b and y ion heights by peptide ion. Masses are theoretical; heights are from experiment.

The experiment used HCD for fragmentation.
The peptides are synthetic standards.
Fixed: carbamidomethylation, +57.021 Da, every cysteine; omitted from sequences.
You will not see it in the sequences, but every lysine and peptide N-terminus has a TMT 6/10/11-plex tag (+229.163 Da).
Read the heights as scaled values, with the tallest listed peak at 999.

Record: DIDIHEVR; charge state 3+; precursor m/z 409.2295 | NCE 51
[
m/z 573.308 | intensity 260 | label b3
m/z 540.289 | intensity 40 | label y4
m/z 458.281 | intensity 120 | label b2
m/z 345.197 | intensity 999 | label b1
m/z 274.187 | intensity 370 | label y2
m/z 270.648 | intensity 80 | label y4^2
m/z 175.119 | intensity 500 | label y1
]

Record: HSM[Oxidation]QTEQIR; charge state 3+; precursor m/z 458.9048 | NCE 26
[
m/z 774.410 | intensity 569 | label y6
m/z 729.355 | intensity 60 | label b4
m/z 646.352 | intensity 999 | label y5
m/z 601.297 | intensity 280 | label b3
m/z 545.304 | intensity 799 | label y4
m/z 544.256 | intensity 70 | label b7^2
m/z 504.743 | intensity 60 | label y8^2
m/z 480.226 | intensity 100 | label b6^2
m/z 461.227 | intensity 110 | label y7^2
m/z 454.261 | intensity 290 | label b2
m/z 416.262 | intensity 330 | label y3
m/z 415.705 | intensity 210 | label b5^2
m/z 367.229 | intensity 589 | label b1
m/z 365.181 | intensity 460 | label b4^2
m/z 323.680 | intensity 50 | label y5^2
m/z 301.152 | intensity 460 | label b3^2
m/z 288.203 | intensity 90 | label y2
m/z 227.634 | intensity 220 | label b2^2
m/z 184.118 | intensity 100 | label b1^2
m/z 175.119 | intensity 240 | label y1
]

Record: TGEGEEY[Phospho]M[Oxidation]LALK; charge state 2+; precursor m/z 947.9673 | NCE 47
[
m/z 1192.589 | intensity 40 | label y7
m/z 1075.418 | intensity 110 | label b7
m/z 832.389 | intensity 569 | label b6
m/z 703.346 | intensity 599 | label b5
m/z 673.481 | intensity 120 | label y4
m/z 574.303 | intensity 290 | label b4
m/z 560.397 | intensity 300 | label y3
m/z 517.282 | intensity 599 | label b3
m/z 489.360 | intensity 430 | label y2
m/z 388.239 | intensity 360 | label b2
m/z 376.276 | intensity 999 | label y1
m/z 331.218 | intensity 599 | label b1
]

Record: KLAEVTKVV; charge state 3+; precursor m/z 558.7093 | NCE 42
[
m/z 1100.708 | intensity 70 | label b6
m/z 1087.692 | intensity 90 | label y8
m/z 999.660 | intensity 90 | label b5
m/z 974.608 | intensity 100 | label y7
m/z 903.571 | intensity 130 | label y6
m/z 900.592 | intensity 190 | label b4
m/z 774.529 | intensity 200 | label y5
m/z 729.487 | intensity 20 | label b7^2
m/z 675.460 | intensity 360 | label y4
m/z 587.428 | intensity 160 | label b1
m/z 574.413 | intensity 200 | label y3
m/z 550.858 | intensity 280 | label b6^2
m/z 500.334 | intensity 350 | label b5^2
m/z 450.800 | intensity 999 | label b4^2
m/z 386.278 | intensity 410 | label b3^2
m/z 350.760 | intensity 400 | label b2^2
m/z 294.218 | intensity 470 | label b1^2
m/z 217.155 | intensity 40 | label y2
m/z 118.086 | intensity 40 | label y1
]

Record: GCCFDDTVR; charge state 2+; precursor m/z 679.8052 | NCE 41
[
m/z 1184.491 | intensity 50 | label b8
m/z 1085.423 | intensity 110 | label b7
m/z 1072.419 | intensity 40 | label y8
m/z 984.375 | intensity 659 | label b6
m/z 912.388 | intensity 130 | label y7
m/z 869.348 | intensity 360 | label b5
m/z 754.321 | intensity 130 | label b4
m/z 752.357 | intensity 60 | label y6
m/z 607.253 | intensity 400 | label b3
m/z 605.289 | intensity 60 | label y5
m/z 490.262 | intensity 549 | label y4
m/z 447.222 | intensity 190 | label b2
m/z 375.235 | intensity 899 | label y3
m/z 287.192 | intensity 130 | label b1
m/z 274.187 | intensity 140 | label y2
m/z 175.119 | intensity 999 | label y1
]

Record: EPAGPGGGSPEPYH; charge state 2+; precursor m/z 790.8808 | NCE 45
[
m/z 939.473 | intensity 50 | label b9
m/z 852.441 | intensity 50 | label b8
m/z 795.420 | intensity 40 | label b7
m/z 738.398 | intensity 40 | label b6
m/z 642.288 | intensity 10 | label y5
m/z 584.324 | intensity 250 | label b4
m/z 563.252 | intensity 40 | label y12^2
m/z 527.303 | intensity 140 | label b3
m/z 456.266 | intensity 80 | label b2
m/z 416.193 | intensity 120 | label y3
m/z 359.213 | intensity 360 | label b1
m/z 319.140 | intensity 170 | label y2
m/z 156.077 | intensity 999 | label y1
]

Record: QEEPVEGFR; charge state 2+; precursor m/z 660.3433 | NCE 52
[
m/z 833.415 | intensity 50 | label y7
m/z 812.435 | intensity 60 | label b5
m/z 713.367 | intensity 180 | label b4
m/z 704.373 | intensity 310 | label y6
m/z 616.314 | intensity 919 | label b3
m/z 508.251 | intensity 70 | label y4
m/z 487.271 | intensity 969 | label b2
m/z 379.209 | intensity 619 | label y3
m/z 358.229 | intensity 839 | label b1
m/z 322.187 | intensity 100 | label y2
m/z 175.119 | intensity 999 | label y1
]

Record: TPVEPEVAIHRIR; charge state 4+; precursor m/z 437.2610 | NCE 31
[
m/z 694.447 | intensity 10 | label y5
m/z 656.382 | intensity 150 | label b4
m/z 610.349 | intensity 80 | label y10^2
m/z 581.363 | intensity 20 | label y4
m/z 545.828 | intensity 999 | label y9^2
m/z 527.339 | intensity 470 | label b3
m/z 497.301 | intensity 240 | label y8^2
m/z 432.780 | intensity 270 | label y7^2
m/z 428.271 | intensity 30 | label b2
m/z 383.246 | intensity 80 | label y6^2
m/z 364.221 | intensity 260 | label y9^3
m/z 347.727 | intensity 20 | label y5^2
m/z 331.218 | intensity 430 | label b1
m/z 291.185 | intensity 10 | label y4^2
m/z 288.203 | intensity 20 | label y2
m/z 175.119 | intensity 70 | label y1
]

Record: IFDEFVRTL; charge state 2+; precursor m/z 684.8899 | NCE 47
[
m/z 1026.526 | intensity 70 | label y8
m/z 980.529 | intensity 40 | label b6
m/z 881.461 | intensity 190 | label b5
m/z 879.457 | intensity 40 | label y7
m/z 764.430 | intensity 280 | label y6
m/z 734.392 | intensity 749 | label b4
m/z 635.388 | intensity 140 | label y5
m/z 605.350 | intensity 999 | label b3
m/z 568.819 | intensity 10 | label b7^2
m/z 490.323 | intensity 190 | label b2
m/z 488.319 | intensity 60 | label y4
m/z 389.251 | intensity 140 | label y3
m/z 343.254 | intensity 759 | label b1
m/z 233.150 | intensity 180 | label y2
m/z 132.102 | intensity 100 | label y1
]

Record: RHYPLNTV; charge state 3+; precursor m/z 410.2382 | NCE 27
[
m/z 686.394 | intensity 10 | label b3
m/z 556.314 | intensity 230 | label b7^2
m/z 543.314 | intensity 40 | label y5
m/z 505.790 | intensity 999 | label b6^2
m/z 448.769 | intensity 300 | label b5^2
m/z 392.227 | intensity 60 | label b4^2
m/z 343.700 | intensity 180 | label b3^2
m/z 262.169 | intensity 20 | label b2^2
m/z 219.134 | intensity 80 | label y2
m/z 118.086 | intensity 110 | label y1
]

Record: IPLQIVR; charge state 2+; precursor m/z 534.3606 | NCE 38
[
m/z 893.602 | intensity 40 | label b6
m/z 794.534 | intensity 100 | label b5
m/z 725.467 | intensity 689 | label y6
m/z 681.450 | intensity 210 | label b4
m/z 628.414 | intensity 20 | label y5
m/z 553.391 | intensity 130 | label b3
m/z 515.330 | intensity 30 | label y4
m/z 440.307 | intensity 20 | label b2
m/z 387.271 | intensity 30 | label y3
m/z 363.237 | intensity 40 | label y6^2
m/z 343.254 | intensity 999 | label b1
m/z 274.187 | intensity 50 | label y2
m/z 258.169 | intensity 10 | label y4^2
m/z 175.119 | intensity 699 | label y1
]

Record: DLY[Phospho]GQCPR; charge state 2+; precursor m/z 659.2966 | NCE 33
[
m/z 1143.474 | intensity 130 | label b7
m/z 1046.422 | intensity 420 | label b6
m/z 973.396 | intensity 420 | label y7
m/z 886.391 | intensity 420 | label b5
m/z 860.312 | intensity 180 | label y6
m/z 758.332 | intensity 130 | label b4
m/z 701.311 | intensity 230 | label b3
m/z 617.282 | intensity 190 | label y5
m/z 560.261 | intensity 50 | label y4
m/z 458.281 | intensity 250 | label b2
m/z 432.202 | intensity 240 | label y3
m/z 345.197 | intensity 909 | label b1
m/z 272.172 | intensity 999 | label y2
m/z 175.119 | intensity 350 | label y1
]

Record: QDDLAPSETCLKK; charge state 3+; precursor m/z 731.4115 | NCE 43
[
m/z 1420.823 | intensity 30 | label y8
m/z 1323.771 | intensity 10 | label y7
m/z 1236.739 | intensity 10 | label y6
m/z 1085.531 | intensity 20 | label b8
m/z 1006.648 | intensity 30 | label y4
m/z 956.489 | intensity 20 | label b7
m/z 846.618 | intensity 30 | label y3
m/z 802.976 | intensity 10 | label y10^2
m/z 772.404 | intensity 280 | label b5
m/z 746.434 | intensity 40 | label y9^2
m/z 733.534 | intensity 70 | label y2
m/z 710.915 | intensity 120 | label y8^2
m/z 701.367 | intensity 300 | label b4
m/z 662.389 | intensity 20 | label y7^2
m/z 618.873 | intensity 10 | label y6^2
m/z 588.283 | intensity 999 | label b3
m/z 554.352 | intensity 60 | label y5^2
m/z 503.828 | intensity 30 | label y4^2
m/z 473.256 | intensity 310 | label b2
m/z 423.812 | intensity 20 | label y3^2
m/z 376.276 | intensity 390 | label y1
m/z 367.270 | intensity 20 | label y2^2
m/z 358.229 | intensity 240 | label b1
]

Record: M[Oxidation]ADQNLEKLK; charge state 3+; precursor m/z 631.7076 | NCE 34
[
m/z 1088.744 | intensity 60 | label y5
m/z 975.660 | intensity 100 | label y4
m/z 846.618 | intensity 160 | label y3
m/z 805.371 | intensity 110 | label b5
m/z 758.959 | intensity 699 | label y9^2
m/z 723.440 | intensity 240 | label y8^2
m/z 702.881 | intensity 130 | label b8^2
m/z 665.927 | intensity 999 | label y7^2
m/z 601.897 | intensity 140 | label y6^2
m/z 563.270 | intensity 390 | label b3
m/z 544.876 | intensity 210 | label y5^2
m/z 489.360 | intensity 370 | label y2
m/z 488.334 | intensity 190 | label y4^2
m/z 448.243 | intensity 70 | label b2
m/z 423.812 | intensity 709 | label y3^2
m/z 377.206 | intensity 210 | label b1
m/z 376.276 | intensity 769 | label y1
]